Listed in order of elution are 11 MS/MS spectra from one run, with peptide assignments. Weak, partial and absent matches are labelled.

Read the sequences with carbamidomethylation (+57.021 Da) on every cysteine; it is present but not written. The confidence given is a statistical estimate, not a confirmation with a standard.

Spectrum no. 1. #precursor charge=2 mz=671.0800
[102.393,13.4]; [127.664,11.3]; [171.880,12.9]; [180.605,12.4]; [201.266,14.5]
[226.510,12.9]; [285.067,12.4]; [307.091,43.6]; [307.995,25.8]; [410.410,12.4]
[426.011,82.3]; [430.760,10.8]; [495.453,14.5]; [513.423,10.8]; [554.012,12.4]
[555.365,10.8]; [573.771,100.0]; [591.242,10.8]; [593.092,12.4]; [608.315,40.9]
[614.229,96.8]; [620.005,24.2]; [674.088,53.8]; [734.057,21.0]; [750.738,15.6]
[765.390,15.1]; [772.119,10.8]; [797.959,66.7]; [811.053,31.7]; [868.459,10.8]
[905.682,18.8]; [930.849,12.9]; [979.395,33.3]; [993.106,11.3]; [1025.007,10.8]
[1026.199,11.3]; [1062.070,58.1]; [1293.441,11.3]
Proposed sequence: unassigned
Neutral mass: 1340.145 Da

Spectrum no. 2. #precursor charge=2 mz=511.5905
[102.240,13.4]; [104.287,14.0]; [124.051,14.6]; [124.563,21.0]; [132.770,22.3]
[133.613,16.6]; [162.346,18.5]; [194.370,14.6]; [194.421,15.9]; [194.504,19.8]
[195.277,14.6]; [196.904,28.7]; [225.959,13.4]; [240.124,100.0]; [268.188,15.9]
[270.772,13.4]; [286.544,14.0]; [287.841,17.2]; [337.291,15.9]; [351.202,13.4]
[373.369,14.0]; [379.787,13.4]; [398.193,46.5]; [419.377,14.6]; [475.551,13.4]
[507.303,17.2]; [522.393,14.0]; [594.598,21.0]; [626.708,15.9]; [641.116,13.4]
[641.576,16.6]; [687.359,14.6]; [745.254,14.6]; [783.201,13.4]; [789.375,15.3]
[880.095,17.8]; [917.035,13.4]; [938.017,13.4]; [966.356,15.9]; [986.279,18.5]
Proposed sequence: unassigned
Neutral mass: 1021.166 Da

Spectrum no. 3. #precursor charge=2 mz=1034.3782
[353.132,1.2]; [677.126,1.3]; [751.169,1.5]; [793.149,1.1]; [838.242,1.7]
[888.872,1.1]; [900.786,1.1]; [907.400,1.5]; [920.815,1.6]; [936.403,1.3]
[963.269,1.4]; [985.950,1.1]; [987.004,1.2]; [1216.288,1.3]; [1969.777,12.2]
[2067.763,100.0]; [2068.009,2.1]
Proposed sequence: KGS[Phospho]GS[Phospho]EQEGEDEEGGERK - 0.60
Neutral mass: 2066.742 Da
Annotation: 2067.76 is precursor, 963.27 is b8

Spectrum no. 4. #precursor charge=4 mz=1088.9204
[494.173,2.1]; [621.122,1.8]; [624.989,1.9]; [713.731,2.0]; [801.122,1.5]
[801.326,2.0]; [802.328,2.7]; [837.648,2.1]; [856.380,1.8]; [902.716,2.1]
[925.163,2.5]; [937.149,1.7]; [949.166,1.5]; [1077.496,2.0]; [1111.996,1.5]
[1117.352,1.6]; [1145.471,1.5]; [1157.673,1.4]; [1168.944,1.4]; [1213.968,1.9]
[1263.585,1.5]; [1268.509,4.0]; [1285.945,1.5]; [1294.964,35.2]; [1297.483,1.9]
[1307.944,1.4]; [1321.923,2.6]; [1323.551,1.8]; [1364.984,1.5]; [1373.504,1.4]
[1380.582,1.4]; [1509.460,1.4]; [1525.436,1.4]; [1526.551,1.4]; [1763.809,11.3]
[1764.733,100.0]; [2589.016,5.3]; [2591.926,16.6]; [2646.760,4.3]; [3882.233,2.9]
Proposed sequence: unassigned
Neutral mass: 4351.652 Da

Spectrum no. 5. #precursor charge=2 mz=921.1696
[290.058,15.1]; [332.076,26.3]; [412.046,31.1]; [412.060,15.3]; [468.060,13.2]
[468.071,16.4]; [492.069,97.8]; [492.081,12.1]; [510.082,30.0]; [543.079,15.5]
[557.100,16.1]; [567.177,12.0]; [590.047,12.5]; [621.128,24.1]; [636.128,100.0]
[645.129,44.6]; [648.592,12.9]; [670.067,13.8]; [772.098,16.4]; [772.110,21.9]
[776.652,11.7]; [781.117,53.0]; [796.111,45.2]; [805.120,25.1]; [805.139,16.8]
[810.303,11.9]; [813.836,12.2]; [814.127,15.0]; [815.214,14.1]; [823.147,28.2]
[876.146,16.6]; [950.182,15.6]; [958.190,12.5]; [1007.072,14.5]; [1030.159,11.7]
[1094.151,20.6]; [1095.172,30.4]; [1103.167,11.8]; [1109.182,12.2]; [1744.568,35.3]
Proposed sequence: unidentified
Neutral mass: 1840.325 Da

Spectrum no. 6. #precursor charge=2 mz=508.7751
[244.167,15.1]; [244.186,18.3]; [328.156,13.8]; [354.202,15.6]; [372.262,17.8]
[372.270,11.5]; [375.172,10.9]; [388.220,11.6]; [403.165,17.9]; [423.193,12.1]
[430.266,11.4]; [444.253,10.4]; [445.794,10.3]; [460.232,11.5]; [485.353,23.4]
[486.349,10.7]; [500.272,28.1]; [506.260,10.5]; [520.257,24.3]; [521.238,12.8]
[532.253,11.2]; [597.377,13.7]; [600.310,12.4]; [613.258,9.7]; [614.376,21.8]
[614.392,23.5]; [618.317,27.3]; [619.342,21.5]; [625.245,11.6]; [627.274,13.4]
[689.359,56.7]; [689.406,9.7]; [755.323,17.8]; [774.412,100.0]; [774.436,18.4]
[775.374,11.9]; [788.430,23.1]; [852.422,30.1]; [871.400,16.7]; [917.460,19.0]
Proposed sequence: ELCELKPK - 0.95
Modified residues: only the fixed ones
Molecular formula: C44H77N11O14S
Taxon: Homo sapiens
Neutral mass: 1015.536 Da
Residues the ladder does not order: P7-K8
Annotation: 774.41 is y6, 852.42 is b7-H2O, 500.27 is precursor-NH3^2+, 614.39 is y5, 485.35 is y4, 403.17 is b3, 372.26 is y3, 244.17 is y2, 627.27 is b5-H2O, 375.17 is a3, 444.25 is y7^2+

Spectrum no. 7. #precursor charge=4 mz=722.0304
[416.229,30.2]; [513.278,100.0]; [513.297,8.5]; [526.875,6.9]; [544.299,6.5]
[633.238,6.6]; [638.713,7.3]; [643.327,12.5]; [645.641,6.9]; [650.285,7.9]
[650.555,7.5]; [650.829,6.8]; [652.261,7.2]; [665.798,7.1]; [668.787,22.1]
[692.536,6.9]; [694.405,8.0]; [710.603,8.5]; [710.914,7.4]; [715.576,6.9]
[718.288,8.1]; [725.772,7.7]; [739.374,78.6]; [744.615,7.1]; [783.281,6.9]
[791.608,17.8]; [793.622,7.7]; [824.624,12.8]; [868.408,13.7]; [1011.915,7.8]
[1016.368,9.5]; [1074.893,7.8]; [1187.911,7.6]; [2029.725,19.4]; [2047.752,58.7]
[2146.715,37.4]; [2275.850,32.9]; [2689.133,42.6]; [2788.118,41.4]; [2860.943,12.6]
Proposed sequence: no reliable match
Neutral mass: 2884.092 Da

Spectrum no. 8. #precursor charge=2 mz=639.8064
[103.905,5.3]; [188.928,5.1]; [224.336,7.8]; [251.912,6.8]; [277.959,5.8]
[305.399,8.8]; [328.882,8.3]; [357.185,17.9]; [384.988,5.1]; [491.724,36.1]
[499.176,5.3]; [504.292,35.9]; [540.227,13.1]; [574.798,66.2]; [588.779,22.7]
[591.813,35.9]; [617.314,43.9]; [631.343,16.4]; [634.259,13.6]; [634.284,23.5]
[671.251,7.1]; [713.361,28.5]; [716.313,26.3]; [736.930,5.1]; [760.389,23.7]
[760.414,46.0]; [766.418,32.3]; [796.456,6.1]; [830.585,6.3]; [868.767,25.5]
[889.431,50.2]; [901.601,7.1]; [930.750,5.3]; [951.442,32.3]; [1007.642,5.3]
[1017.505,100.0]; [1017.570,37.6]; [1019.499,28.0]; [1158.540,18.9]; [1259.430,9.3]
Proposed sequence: NFQEEQINTR - 0.75
Neutral mass: 1277.598 Da
Annotation: 1017.51 is y8, 889.43 is y7, 760.39 is y6, 631.34 is y5

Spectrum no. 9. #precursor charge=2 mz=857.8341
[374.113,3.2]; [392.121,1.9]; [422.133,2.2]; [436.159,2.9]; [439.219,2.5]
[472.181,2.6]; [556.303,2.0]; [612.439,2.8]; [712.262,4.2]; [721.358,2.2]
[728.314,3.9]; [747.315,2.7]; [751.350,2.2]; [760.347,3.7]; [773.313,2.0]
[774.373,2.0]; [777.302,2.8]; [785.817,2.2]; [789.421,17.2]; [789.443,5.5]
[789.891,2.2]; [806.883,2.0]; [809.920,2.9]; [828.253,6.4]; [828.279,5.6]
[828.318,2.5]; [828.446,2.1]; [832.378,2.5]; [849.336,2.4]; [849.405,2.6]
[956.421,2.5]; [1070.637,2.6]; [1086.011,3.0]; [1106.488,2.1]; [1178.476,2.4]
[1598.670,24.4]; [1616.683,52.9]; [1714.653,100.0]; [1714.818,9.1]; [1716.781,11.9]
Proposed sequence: SGSCS[Phospho]SLS[Phospho]PPRYEK - 0.35 / SGSCSS[Phospho]LS[Phospho]PPRYEK - 0.25 / S[Phospho]GSCSSLS[Phospho]PPRYEK - 0.15 / SGS[Phospho]CSSLS[Phospho]PPRYEK - 0.10
Taxon: Homo sapiens
Neutral mass: 1713.654 Da
Annotation (first sequence): 1714.65 is precursor, 789.42 is y6, 828.25 is b8-H3PO4, 374.11 is b4-H2O, 777.30 is y12-NH3^2+, 439.22 is y3, 956.42 is y7, 1178.48 is b11-H3PO4, 392.12 is b4

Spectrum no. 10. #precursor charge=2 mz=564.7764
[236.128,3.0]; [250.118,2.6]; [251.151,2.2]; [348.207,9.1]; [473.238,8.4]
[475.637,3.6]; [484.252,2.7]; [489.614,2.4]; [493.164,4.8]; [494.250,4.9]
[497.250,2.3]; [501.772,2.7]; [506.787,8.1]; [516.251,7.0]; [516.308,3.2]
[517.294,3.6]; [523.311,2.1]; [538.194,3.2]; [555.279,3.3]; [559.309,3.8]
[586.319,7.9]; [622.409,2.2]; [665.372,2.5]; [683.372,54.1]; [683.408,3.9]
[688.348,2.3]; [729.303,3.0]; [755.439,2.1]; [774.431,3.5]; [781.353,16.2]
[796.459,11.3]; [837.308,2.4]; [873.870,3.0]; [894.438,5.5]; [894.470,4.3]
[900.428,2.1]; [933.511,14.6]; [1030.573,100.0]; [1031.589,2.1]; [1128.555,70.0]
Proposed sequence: unknown
Neutral mass: 1127.538 Da

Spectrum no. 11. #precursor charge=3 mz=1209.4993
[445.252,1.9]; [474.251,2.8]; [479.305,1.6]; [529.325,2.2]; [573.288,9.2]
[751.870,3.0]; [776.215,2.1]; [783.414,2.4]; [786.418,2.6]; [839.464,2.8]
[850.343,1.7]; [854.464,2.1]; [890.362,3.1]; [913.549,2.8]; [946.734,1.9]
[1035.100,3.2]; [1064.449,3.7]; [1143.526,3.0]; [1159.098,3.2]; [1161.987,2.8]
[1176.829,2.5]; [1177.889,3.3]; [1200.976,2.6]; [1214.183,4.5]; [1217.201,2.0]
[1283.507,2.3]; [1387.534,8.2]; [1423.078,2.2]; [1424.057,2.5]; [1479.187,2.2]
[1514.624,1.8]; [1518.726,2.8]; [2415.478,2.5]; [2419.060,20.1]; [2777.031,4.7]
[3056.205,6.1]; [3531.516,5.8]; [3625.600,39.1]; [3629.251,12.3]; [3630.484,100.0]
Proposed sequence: TLETQPLAPDCCPSDQDPAPAHPS[Phospho]PHAS[Phospho]PMNK - 0.45 / TLETQPLAPDCCPS[Phospho]DQDPAPAHPSPHAS[Phospho]PMNK - 0.10 / TLETQPLAPDCCPS[Phospho]DQDPAPAHPS[Phospho]PHASPMNK - 0.05
Neutral mass: 3625.476 Da
Annotation (first sequence): 573.29 is b5, 1200.98 is y21^2+, 1176.83 is precursor-H3PO4^3+, 783.41 is b7, 854.46 is b8

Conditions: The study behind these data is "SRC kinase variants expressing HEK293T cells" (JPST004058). In terms of species, the sample is from Homo sapiens. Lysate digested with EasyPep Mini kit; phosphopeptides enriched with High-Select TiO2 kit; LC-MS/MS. The sample: strain: HEK293T; material: cell lysate; extract: TiO2 phosphopeptide enrichment; genotype: GFP only (control). The proteins underwent trypsin digestion.